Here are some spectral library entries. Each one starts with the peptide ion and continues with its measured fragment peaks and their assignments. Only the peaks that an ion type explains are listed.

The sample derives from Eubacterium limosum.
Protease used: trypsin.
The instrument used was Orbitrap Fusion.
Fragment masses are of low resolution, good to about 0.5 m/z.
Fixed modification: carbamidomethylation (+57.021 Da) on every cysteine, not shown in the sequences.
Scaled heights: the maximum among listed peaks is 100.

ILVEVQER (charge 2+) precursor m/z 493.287
peak 199.14 I=23 [a2]
peak 227.20 I=35 [b2]
peak 304.19 I=5 [y2]
peak 326.29 I=10 [b3]
peak 380.39 I=17 [y6^2]
peak 427.29 I=2 [a4]
peak 432.25 I=11 [y3]
peak 433.27 I=3 [y3 13C]
peak 455.29 I=7 [b4]
peak 456.39 I=2 [b4 13C]
peak 531.29 I=14 [y4]
peak 532.28 I=3 [y4 13C]
peak 554.39 I=6 [b5]
peak 660.34 I=33 [y5]
peak 661.37 I=11 [y5 13C]
peak 682.46 I=3 [b6]
peak 759.42 I=100 [y6]
peak 760.39 I=37 [y6 13C]
peak 872.50 I=4 [y7]
peak 873.48 I=2 [y7 13C]
How sure: 0.99